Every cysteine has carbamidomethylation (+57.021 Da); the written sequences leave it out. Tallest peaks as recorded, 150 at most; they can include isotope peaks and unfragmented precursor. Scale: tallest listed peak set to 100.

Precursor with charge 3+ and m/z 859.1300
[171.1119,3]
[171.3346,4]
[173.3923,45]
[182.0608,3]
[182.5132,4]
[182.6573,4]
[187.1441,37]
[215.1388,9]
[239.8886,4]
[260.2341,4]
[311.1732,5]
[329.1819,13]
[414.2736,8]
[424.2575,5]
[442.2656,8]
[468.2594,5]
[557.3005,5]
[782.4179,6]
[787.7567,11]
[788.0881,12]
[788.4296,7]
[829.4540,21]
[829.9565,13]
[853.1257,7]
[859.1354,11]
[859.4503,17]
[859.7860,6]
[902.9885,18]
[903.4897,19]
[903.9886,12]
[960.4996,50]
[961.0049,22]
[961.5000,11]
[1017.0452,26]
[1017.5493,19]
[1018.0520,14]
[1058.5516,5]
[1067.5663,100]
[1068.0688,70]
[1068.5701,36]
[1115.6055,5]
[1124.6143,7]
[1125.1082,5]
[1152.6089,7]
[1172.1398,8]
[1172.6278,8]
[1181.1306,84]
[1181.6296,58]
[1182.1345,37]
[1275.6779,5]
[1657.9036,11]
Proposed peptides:
* TLGGITIDFPTALKDHYSGLNITK - 90%
Elemental formula: C117H187N29O36 | Calculated monoisotopic mass: 2574.3694 Da | Bonds covered: 9 of 23 | From protein: Putative transcriptional regulator YvhJ (yvhJ, A0A0D8FXJ1) | Neutral mass: 2574.368 Da | Stretches of unproven order: T1-L2, P10-L13, K14-K24
Fragment matches:
y19(2+) 1067.5663
y22(2+) 1181.1306
y19(2+) M+1 1068.0688
y22(2+) M+1 1181.6296
y17(2+) 960.4996
y22(2+) M+2 1182.1345
a2 187.1441
y19(2+) M+2 1068.5701
y18(2+) 1017.0452
y17(2+) M+1 961.0049
y15(2+) 829.4540
y16(2+) M+1 903.4897
y18(2+) M+1 1017.5493
y16(2+) 902.9885
y18(2+) M+2 1018.0520
y15(2+) M+1 829.9565
b4 329.1819
y16(2+) M+2 903.9886
y22(3+) M+1 788.0881
y15 1657.9036
precursor(3+) 859.1354
y17(2+) M+2 961.5000
y22(3+) 787.7567
b2 215.1388
a5 414.2736
b5 442.2656
y22-H2O(2+) 1172.1398
y21(2+) 1152.6089
y22(3+) M+2 788.4296
precursor-H2O(3+) 853.1257
y11 1275.6779
b5-H2O 424.2575
y19-H2O(2+) 1058.5516
y20-NH3(2+) 1115.6055
b4-H2O 311.1732
int(LG) 171.1119

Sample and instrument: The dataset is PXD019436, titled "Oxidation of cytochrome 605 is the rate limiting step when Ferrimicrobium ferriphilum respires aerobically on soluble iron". Taxon: Ferrimicrobium acidiphilum DSM 19497. The study asks which respiratory proteins let the acidophilic actinobacterium Ferrimicrobium acidiphilum oxidise extracellular ferrous iron, combining in situ absorbance kinetics on intact cells with genomic and proteomic analysis. For the proteome, a single cell pellet was digested and fractionated offline into 12 fractions, each analysed by LC-MS/MS. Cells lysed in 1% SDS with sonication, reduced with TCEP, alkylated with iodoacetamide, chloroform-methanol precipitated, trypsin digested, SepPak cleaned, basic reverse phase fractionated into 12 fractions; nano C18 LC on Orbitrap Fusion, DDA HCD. Experimental condition: run type: fraction series; strain: DSM 19497; material: cells; fraction: basic reverse phase fraction 04. For digestion, trypsin was used. Spectra were recorded on Orbitrap Fusion using HCD fragmentation.